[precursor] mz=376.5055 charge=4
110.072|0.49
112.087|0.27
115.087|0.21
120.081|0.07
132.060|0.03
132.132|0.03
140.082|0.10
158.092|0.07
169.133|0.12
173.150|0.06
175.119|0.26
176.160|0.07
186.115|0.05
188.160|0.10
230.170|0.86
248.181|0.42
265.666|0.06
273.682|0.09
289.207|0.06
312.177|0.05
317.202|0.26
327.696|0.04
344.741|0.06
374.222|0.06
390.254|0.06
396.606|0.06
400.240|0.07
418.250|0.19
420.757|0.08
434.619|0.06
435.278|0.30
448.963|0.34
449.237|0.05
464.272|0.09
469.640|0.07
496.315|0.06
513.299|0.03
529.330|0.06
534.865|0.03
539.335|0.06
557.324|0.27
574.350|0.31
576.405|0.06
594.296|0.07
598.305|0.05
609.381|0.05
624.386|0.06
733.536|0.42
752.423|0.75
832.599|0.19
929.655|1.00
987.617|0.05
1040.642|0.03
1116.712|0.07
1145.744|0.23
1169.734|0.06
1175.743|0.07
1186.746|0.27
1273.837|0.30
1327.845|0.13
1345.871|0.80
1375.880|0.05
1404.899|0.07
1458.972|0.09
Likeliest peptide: (+229.16)-STRPVK(+229.16)K(+229.16) (confident, 98%)
PTMs: a TMT 6/10/11-plex tag on the N-terminus, a TMT 6/10/11-plex tag on K6 and a TMT 6/10/11-plex tag on K7 | Calculated monoisotopic mass: 1501.9913 Da | Protein: E3 ubiquitin/ISG15 ligase TRIM25 (TRIM25, Q14258) | Taxon: Homo sapiens | Measured neutral mass: 1501.993 Da
Fragment assignments: 112.087 imm R-NH3; 230.170 cleaved tag; 289.207 a1; 317.202 b1; 390.254 a2; 400.240 b2-H2O; 418.250 b2; 534.865 y5-NH3(2+); 557.324 b3-NH3; 574.350 b3; 733.536 y2; 832.599 y3; 929.655 y4

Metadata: Organism of origin: Homo sapiens. Protein cleavage by trypsin. The measurements were made on Q Exactive.